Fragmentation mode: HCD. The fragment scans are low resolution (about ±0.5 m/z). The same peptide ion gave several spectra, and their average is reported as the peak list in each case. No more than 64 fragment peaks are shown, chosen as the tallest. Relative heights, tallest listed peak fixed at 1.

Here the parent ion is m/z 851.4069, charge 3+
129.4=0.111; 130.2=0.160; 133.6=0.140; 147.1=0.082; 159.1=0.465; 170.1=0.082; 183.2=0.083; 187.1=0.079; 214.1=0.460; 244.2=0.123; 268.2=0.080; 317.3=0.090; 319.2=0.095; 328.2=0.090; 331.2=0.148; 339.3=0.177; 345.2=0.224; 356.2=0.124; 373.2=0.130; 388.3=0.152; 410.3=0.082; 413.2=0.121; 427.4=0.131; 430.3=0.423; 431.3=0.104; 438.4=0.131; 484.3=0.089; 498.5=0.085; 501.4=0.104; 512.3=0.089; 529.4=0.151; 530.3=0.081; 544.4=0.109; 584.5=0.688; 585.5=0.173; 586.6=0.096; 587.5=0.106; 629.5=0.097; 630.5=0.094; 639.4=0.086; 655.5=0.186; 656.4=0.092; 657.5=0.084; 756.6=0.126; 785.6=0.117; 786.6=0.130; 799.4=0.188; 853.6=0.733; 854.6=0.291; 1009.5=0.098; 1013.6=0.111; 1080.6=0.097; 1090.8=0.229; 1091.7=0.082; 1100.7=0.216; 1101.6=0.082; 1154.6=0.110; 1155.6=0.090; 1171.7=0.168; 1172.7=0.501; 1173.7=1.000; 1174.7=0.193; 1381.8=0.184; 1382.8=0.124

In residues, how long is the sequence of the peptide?
Length: 23 residues.

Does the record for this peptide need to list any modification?
Yes. What should be reported: carbamidomethylation on C9 and carbamidomethylation on C14.

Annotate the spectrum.
853.6: y9, 584.5: y6, 159.1: W immonium, 430.3: b3 or y4, 854.6: y9 iso1, 1090.8: y21 2+, 345.2: a2, 1100.7: y11, 655.5: y7, 1381.8: y14, 585.5: y6 iso1, 1171.7: y12, 130.2: y1-NH3, 427.4: y9 2+, 373.2: b2, 756.6: y8, 1382.8: y14 iso1, 1013.6: y10, 656.4: y7 iso1, 317.3: y3, 1101.6: y11 iso1, 147.1: y1, 187.1: b2 2+

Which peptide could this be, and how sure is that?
{"WWGTEVDHC[Carbamidomethyl]PLASC[Carbamidomethyl]PTAPGIAVK": "99%"}

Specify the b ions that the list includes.
b2.

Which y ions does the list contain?
y1, y3, y6, y7, y8, y9, y10, y11, y12, y14 and y21.

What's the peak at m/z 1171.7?
m/z 1171.7 is labelled y12, which refers to the last 12 residues (ASCPTAPGIAVK), charge 1+.